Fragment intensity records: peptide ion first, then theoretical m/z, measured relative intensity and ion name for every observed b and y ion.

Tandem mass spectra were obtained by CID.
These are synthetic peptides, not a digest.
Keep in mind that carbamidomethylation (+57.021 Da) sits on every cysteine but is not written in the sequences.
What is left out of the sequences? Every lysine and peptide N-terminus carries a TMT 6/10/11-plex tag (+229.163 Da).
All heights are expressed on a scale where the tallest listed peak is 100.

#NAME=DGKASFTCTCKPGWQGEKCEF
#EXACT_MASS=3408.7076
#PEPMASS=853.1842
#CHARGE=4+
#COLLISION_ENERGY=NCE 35
#1 812.4174:100 = y4
#2 804.7518:74 = b15(3+)
#3 1022.5132:67 = y20(3+)
#4 648.6810:51 = b11(3+)
#5 998.4814:37 = y6
#6 972.5179:30 = b11(2+)
#7 1466.6936:30 = y10
#8 1173.5577:19 = y15(2+)
#9 831.7303:16 = y16(3+)
#10 1123.0338:16 = y14(2+)
#11 762.0656:14 = b14(3+)
#12 830.5136:14 = b4
#13 1043.0186:14 = y13(2+)
#14 1126.5400:14 = y7
#15 345.1971:12 = b1
#16 733.8504:12 = y10(2+)
#17 992.4947:12 = y12(2+)
#18 459.2765:9 = b5(2+)
#19 532.8107:9 = b6(2+)
#20 663.3499:9 = b8(2+)
#21 713.8737:9 = b9(2+)
#22 912.4794:9 = y11(2+)
#23 1064.6140:9 = b6
#24 1247.0919:9 = y16(2+)
#25 583.3345:7 = b7(2+)
#26 700.0391:7 = b13(3+)
#27 793.8890:7 = b10(2+)
#28 985.8591:7 = b18(3+)
#29 1049.5551:7 = b13(2+)
#30 1142.5947:7 = b14(2+)
#31 1290.6079:7 = y17(2+)
#32 402.2186:5 = b2
#33 415.7604:5 = b4(2+)
#34 749.0250:5 = y14(3+)
#35 823.7589:5 = b16(3+)
#36 866.7731:5 = b17(3+)
#37 941.4600:5 = y5
#38 1021.0443:5 = b12(2+)
#39 1165.6617:5 = b7
#40 1206.6240:5 = b15(2+)
#41 1299.6560:5 = b17(2+)
#42 1312.6194:5 = y8
#43 1369.6407:5 = y9
#44 380.2419:2 = b3(2+)
#45 681.0320:2 = b12(3+)
#46 759.4765:2 = b3
#47 1325.6924:2 = b8

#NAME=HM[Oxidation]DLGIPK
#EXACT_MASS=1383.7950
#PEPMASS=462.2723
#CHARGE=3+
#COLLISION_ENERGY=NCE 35
#1 473.3285:100 = y2
#2 237.1679:46 = y2(2+)
#3 400.2021:39 = b5(2+)
#4 371.6914:11 = b4(2+)
#5 799.3970:11 = b5
#6 912.4811:11 = b6
#7 376.2757:8 = y1
#8 643.4340:5 = y4
#9 315.1494:2 = b3(2+)
#10 293.7099:1 = y3(2+)
#11 367.2291:1 = b1
#12 629.2914:1 = b3

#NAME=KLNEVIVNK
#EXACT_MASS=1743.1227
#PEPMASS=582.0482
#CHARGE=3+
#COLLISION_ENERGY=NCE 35
#1 521.8367:100 = b5(2+)
#2 472.3025:66 = b4(2+)
#3 522.8162:54 = y7(2+)
#4 702.4711:35 = y4
#5 627.9129:32 = b7(2+)
#6 490.3187:31 = y2
#7 589.3871:29 = y3
#8 684.9344:20 = b8(2+)
#9 376.2757:15 = y1
#10 801.5396:13 = y5
#11 407.7812:11 = b3(2+)
#12 294.2177:4 = b1(2+)
#13 1042.6661:4 = b5
#14 350.7597:3 = b2(2+)
#15 930.5822:3 = y6
#16 943.5977:3 = b4
#17 465.7947:2 = y6(2+)
#18 700.5121:2 = b2
#19 1044.6251:2 = y7
#20 1155.7501:2 = b6
#21 587.4281:1 = b1
#22 814.5551:1 = b3
#23 1254.8186:1 = b7

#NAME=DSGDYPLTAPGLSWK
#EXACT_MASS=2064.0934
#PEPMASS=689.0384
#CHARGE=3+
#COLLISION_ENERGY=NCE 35
#1 458.7763:100 = y6(2+)
#2 916.5453:99 = y6
#3 649.3871:62 = y3
#4 1149.5625:59 = b9
#5 376.2757:49 = y1
#6 562.3550:49 = y2
#7 767.3409:24 = b5
#8 494.2949:15 = y7(2+)
#9 977.4777:15 = b7
#10 489.2506:13 = b3
#11 601.3608:13 = y9(2+)
#12 1078.5254:10 = b8
#13 544.8187:9 = y8(2+)
#14 604.2776:7 = b4
#15 762.4711:7 = y4
#16 432.2292:6 = b2
#17 819.4926:6 = y5
#18 860.9590:5 = y14(2+)
#19 987.5825:5 = y7
#20 864.3937:4 = b6
#21 345.1971:2 = b1
#22 731.4188:2 = y11(2+)
#23 788.9323:2 = y12(2+)
#24 817.4430:2 = y13(2+)
#25 1088.6301:2 = y8
#26 410.2499:1 = y5(2+)
#27 1303.6367:1 = b11

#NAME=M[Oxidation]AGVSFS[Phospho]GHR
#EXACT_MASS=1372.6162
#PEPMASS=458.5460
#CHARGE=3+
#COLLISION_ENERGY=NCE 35
#1 604.3326:100 = b4
#2 505.2642:67 = b3
#3 448.2427:47 = b2
#4 385.6527:44 = y6(2+)
#5 600.2595:42 = b9(2+)
#6 342.1367:35 = y5(2+)
#7 435.1869:32 = y7(2+)
#8 377.2056:28 = b1
#9 536.1977:28 = y4
#10 691.3646:26 = b5
#11 770.2982:26 = y6
#12 175.1190:25 = y1
#13 369.1993:21 = y3
#14 683.2661:19 = y5
#15 312.1779:9 = y2
#16 185.1033:5 = y3(2+)
#17 268.6025:4 = y4(2+)
#18 156.5926:3 = y2(2+)
#19 463.6976:2 = y8(2+)
#20 838.4330:2 = b6
#21 869.3665:2 = y7

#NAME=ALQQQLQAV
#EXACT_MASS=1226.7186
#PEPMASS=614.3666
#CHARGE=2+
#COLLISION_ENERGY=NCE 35
#1 798.4671:100 = b5
#2 911.5512:100 = b6
#3 558.3246:67 = y5
#4 542.3500:50 = b3
#5 1039.6097:50 = b7
#6 317.1819:33 = y3
#7 670.4086:33 = b4
#8 430.2660:17 = y4

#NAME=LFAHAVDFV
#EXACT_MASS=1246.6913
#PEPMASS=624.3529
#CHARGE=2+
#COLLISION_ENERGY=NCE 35
#1 492.2792:100 = b7(2+)
#2 565.8134:62 = b8(2+)
#3 385.2315:31 = b5(2+)
#4 434.7657:22 = b6(2+)
#5 349.7130:18 = b4(2+)
#6 698.4187:9 = b4
#7 769.4558:9 = b5
#8 561.3598:8 = b3
#9 868.5242:5 = b6
#10 983.5512:3 = b7
#11 265.1547:2 = y2
#12 687.3461:2 = y6
#13 380.1816:1 = y3
#14 479.2500:1 = y4
#15 490.3227:1 = b2
#16 550.2871:1 = y5